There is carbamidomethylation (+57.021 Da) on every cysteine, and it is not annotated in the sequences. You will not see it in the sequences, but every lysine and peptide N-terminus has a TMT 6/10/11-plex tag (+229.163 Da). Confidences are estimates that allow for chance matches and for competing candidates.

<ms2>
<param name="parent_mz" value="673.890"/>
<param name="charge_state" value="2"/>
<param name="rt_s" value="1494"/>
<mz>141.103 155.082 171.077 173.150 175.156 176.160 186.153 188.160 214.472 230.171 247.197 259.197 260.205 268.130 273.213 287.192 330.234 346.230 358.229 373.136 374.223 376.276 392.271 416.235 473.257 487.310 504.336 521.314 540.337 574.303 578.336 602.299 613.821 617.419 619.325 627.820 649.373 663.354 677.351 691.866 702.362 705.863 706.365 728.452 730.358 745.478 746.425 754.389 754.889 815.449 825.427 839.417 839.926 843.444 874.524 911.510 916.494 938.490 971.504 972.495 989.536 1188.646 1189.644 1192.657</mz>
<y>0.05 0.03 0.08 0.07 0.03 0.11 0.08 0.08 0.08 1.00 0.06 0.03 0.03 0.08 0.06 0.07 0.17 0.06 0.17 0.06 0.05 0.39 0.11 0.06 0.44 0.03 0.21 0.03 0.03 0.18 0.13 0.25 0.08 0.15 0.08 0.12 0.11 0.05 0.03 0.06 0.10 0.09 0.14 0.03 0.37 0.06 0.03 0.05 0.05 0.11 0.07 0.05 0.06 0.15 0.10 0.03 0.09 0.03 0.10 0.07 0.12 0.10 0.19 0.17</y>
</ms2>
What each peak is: [(376.276, "y1"), (504.336, "y2"), (617.419, "y3"), (745.478, "y4"), (874.524, "y5"), (358.229, "b1"), (473.257, "b2"), (602.299, "b3"), (730.358, "b4"), (843.444, "b5"), (971.504, "b6"), (487.310, "y2-NH3"), (728.452, "y4-NH3"), (825.427, "b5-H2O"), (330.234, "a1"), (574.303, "a3"), (702.362, "a4"), (815.449, "a5"), (373.136, "internal DEQ"), (230.171, "tag ion")]
Hits:
1. QDEQLQK - 99%
Explained intensity: 56%
Bond coverage: 6 of 6
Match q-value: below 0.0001
Precursor neutral mass: 1345.765 Da

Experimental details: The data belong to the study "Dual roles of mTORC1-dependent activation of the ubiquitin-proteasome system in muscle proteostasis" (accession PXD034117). Organism: Mus musculus. Digestion: trypsin. What were the spectra measured on? Q Exactive HF.